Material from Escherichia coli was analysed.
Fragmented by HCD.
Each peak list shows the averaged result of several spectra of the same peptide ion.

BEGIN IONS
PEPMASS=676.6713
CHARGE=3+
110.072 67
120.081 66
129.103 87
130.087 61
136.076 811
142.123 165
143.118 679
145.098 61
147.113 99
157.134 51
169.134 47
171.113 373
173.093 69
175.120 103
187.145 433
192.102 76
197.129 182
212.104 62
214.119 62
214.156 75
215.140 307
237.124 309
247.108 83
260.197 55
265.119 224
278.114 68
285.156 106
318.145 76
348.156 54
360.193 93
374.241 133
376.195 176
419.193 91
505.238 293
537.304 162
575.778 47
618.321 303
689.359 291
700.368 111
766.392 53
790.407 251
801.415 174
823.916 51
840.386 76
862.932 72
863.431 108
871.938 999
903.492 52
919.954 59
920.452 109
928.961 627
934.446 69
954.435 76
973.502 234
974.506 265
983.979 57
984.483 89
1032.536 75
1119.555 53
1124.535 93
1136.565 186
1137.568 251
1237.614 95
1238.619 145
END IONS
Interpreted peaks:
| m/z | ion |
|---|---|
| 175.120 | y1 +R |
| 376.195 | y3 +SN |
| 505.238 | y4 +E |
| 618.321 | y5 +I |
| 689.359 | y6 +A |
| 790.407 | y7 +T |
| 903.492 | y8 +L |
| 1032.536 | y9 +E |
| 871.938 | y15++ |
| 171.113 | b2 +AV |
| 862.932 | y15-H2O++ |
| 920.452 | y16-H2O++ |
| 863.431 | b8-H2O |
| 143.118 | a2 |
Peptide candidates:
  AVN(deam)PNIRDDELTAIESNR - moderate
  AVNPN(deam)IRDDELTAIESNR - very low
These differ only in where the modification sits.
Protein's organism: Escherichia coli